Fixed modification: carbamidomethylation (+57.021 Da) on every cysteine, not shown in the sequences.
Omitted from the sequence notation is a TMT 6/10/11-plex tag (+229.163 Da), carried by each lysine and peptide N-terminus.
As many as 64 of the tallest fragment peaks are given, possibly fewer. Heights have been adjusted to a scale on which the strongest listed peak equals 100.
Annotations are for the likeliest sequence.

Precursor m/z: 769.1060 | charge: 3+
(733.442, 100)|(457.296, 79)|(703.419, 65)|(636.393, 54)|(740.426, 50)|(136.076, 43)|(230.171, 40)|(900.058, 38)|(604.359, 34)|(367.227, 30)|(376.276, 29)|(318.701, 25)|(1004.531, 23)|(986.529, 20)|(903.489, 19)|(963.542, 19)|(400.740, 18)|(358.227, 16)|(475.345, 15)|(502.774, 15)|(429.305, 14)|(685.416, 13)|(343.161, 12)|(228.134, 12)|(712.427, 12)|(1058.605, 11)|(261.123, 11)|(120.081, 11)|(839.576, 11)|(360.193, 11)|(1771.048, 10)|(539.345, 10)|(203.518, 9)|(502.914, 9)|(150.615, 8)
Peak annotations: y1 +K 376.276 | y2 +Y 539.345 | y3 +P 636.393 | y3^2+ 318.701 | y4 +P 733.442 | y4^2+ 367.227 | b2 +GA 358.227 | b3 +V 457.296 | b5 +PW 740.426 | b6 +Y 903.489 | b7 +T 1004.531 | b7-18 986.529 | a3 429.305 | a5 712.427 | int IN 228.134 | int PY 261.123 | int NLD 343.161 | imm Y 136.076 | intact tag 230.171
Top hit: GAVPWYTINLDLPPYK (near certain, 99%)
PTMs: only the fixed ones
Calculated mass: 2304.2924 Da
Error: +1.6 ppm
Bonds covered: 9 of 15
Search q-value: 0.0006
Residues the ladder does not order: G1-A2, P4-W5, I8-L12

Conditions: The sample is from Homo sapiens. Conditions of this sample: material: vitreous humor. Protease: trypsin. The spectra come from Orbitrap Exploris 480, and fragmentation was by HCD.